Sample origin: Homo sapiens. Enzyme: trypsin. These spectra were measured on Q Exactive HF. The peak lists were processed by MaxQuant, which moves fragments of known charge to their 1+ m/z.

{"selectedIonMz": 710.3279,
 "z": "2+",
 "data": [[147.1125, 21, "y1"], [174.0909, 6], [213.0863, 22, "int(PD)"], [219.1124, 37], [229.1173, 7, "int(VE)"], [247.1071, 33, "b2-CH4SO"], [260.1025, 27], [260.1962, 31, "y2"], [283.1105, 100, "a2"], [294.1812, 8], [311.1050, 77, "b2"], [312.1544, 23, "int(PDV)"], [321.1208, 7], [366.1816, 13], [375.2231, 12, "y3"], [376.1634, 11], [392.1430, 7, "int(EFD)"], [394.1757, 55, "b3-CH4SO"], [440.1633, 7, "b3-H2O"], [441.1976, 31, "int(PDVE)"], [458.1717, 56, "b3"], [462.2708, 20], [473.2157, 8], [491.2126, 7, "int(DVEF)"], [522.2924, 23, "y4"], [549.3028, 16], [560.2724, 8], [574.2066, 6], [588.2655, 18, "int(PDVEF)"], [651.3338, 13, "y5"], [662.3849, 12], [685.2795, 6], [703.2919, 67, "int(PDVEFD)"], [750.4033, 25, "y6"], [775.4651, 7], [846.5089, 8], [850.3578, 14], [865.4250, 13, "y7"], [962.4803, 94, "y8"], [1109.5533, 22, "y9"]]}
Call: M[+15.9949]YFPDVEFDIK
Estimated probability: 99%
Modified residues: oxidation on M1; Calculated monoisotopic mass: 1418.6428 Da; Error: -1.1 ppm; Explained intensity: 78%; Bonds covered: 9 of 10; Protein's organism: Homo sapiens; Precursor neutral mass: 1418.641 Da; Residues whose order the peaks leave open: M1-Y2